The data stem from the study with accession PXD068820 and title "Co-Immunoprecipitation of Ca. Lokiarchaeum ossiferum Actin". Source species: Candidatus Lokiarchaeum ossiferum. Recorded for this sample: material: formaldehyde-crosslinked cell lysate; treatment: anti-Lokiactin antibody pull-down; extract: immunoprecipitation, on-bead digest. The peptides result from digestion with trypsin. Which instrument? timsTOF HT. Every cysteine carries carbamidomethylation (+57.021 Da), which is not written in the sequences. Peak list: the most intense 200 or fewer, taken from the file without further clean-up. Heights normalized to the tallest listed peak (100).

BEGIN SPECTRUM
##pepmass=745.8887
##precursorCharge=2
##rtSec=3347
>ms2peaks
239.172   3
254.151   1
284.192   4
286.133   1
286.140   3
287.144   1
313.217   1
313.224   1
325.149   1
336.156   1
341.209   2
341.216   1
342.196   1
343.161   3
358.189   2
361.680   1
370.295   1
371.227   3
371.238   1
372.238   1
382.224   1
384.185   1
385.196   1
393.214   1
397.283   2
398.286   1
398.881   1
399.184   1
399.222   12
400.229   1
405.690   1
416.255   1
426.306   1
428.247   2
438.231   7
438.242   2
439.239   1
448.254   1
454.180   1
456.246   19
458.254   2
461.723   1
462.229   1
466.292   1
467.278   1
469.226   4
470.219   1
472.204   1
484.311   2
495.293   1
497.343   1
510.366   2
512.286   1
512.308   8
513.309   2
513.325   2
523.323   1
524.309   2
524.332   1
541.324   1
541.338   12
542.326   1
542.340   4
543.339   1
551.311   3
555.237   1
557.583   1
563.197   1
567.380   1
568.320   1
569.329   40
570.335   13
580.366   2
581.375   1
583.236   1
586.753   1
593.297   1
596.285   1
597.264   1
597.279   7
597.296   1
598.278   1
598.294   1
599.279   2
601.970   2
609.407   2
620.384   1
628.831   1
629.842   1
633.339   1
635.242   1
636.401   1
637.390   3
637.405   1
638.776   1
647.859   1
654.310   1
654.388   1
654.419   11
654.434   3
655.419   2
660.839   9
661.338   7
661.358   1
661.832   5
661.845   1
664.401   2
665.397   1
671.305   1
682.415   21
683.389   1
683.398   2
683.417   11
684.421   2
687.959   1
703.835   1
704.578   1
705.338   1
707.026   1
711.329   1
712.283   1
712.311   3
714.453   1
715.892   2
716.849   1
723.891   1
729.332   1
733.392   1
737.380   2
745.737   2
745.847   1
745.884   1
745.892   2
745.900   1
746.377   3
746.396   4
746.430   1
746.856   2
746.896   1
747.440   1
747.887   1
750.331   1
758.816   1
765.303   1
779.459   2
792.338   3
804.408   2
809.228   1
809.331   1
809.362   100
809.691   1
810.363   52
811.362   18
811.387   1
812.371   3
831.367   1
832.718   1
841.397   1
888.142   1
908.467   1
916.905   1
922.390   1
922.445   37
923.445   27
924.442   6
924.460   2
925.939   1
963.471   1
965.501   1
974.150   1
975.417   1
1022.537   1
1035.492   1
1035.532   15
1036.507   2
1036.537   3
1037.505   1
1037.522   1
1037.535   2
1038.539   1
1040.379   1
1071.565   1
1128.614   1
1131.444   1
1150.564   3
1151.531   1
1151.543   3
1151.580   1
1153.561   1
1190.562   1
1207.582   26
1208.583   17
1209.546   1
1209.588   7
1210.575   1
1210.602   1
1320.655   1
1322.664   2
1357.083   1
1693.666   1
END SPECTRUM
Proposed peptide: GIIGDILPDGAYMR
Confidence: high, 99%
Chemical formula: C66H107N17O20S
Theoretical neutral mass: 1489.7599 Da
Precursor error: +2.0 ppm
Backbone bonds with an ion: 9 of 13
Protein match: Elongation factor 2 (NEF87_001175, A0ABY6HN09)
Residues: 663-676
Taxon: Candidatus Lokiarchaeum
Ion assignments: 469.226 [y3] | 597.279 [y5] | 712.311 [y6] | 809.362 [y7] | 922.445 [y8] | 461.723 [y8²⁺] | 1035.532 [y9] | 1150.564 [y10] | 1207.582 [y11] | 1320.655 [y12] | 660.839 [y12²⁺] | 284.192 [b3] | 341.216 [b4] | 456.246 [b5] | 569.329 [b6] | 682.415 [b7] | 779.459 [b8] | 1022.537 [b11] | 792.338 [y7-NH3] | 1190.562 [y11-NH3] | 438.231 [b5-H2O] | 551.311 [b6-H2O] | 664.401 [b7-H2O] | 313.224 [a4] | 541.338 [a6] | 654.419 [a7] | 737.380 [p-NH3²⁺] | 745.884 [p²⁺] | 286.140 [internal IGD] | 399.222 [internal IIGD] | 287.144 [internal IGD isotope] | 400.229 [internal IIGD isotope] | 439.239 [b5-H2O isotope] | 462.229 [y8²⁺ isotope] | 542.340 [a6 isotope] | 543.339 [a6 2nd isotope] | 570.335 [b6 isotope] | 598.278 [y5 isotope] | 655.419 [a7 isotope] | 661.338 [y12²⁺ isotope] | 661.845 [y12²⁺ 2nd isotope] | 683.417 [b7 isotope] | 684.421 [b7 2nd isotope] | 810.363 [y7 isotope] | 811.362 [y7 2nd isotope] | 812.371 [y7 3rd isotope] | 923.445 [y8 isotope] | 924.442 [y8 2nd isotope] | 1036.537 [y9 isotope] | 1037.535 [y9 2nd isotope] | 1038.539 [y9 3rd isotope] | 1208.583 [y11 isotope] | 1209.588 [y11 2nd isotope] | 1210.602 [y11 3rd isotope]